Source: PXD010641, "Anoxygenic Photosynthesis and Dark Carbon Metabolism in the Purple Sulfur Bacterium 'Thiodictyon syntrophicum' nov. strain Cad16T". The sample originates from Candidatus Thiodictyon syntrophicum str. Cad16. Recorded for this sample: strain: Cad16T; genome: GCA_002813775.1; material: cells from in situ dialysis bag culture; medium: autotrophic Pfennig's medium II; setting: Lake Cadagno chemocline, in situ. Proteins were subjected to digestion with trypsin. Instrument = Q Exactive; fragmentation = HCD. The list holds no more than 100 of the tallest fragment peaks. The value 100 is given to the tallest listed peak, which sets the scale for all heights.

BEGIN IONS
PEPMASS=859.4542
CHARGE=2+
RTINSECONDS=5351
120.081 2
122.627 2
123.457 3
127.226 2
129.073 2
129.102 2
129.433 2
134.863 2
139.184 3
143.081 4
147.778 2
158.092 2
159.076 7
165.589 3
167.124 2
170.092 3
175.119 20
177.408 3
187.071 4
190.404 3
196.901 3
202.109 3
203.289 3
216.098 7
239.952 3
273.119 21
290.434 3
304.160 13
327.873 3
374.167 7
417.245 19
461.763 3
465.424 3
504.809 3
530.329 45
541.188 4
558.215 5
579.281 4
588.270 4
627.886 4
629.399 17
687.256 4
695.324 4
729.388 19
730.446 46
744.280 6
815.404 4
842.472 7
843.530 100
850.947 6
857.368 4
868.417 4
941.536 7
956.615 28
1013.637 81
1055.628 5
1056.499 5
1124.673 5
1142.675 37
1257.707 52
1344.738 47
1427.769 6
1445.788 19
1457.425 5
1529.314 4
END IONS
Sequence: TGNTSDEGIITVLLER
Confidence: 0.99
Calculated monoisotopic mass: 1716.8894 Da; Error: +2.6 ppm; Protein match: Uncharacterized protein (THSYN_18235, A0A2K8UAU0); Neutral mass: 1716.894 Da; Order taken from the database: T1-G2
Marked peaks: {"y7": 843.530, "y9": 1013.637, "y11": 1257.707, "y12": 1344.738, "y6": 730.446, "y4": 530.329, "y10": 1142.675, "y8": 956.615, "b3": 273.119, "y1": 175.119, "y13": 1445.788, "y3": 417.245, "y5": 629.399, "y2": 304.160, "b4": 374.167, "b2": 159.076, "internal NT": 216.098, "p-17^2+": 850.947, "b8-18": 744.280, "y13-18": 1427.769, "b6-18": 558.215, "y10-18": 1124.673, "internal EG": 187.071, "b9-18": 857.368, "b7-18": 687.256, "y1-17": 158.092}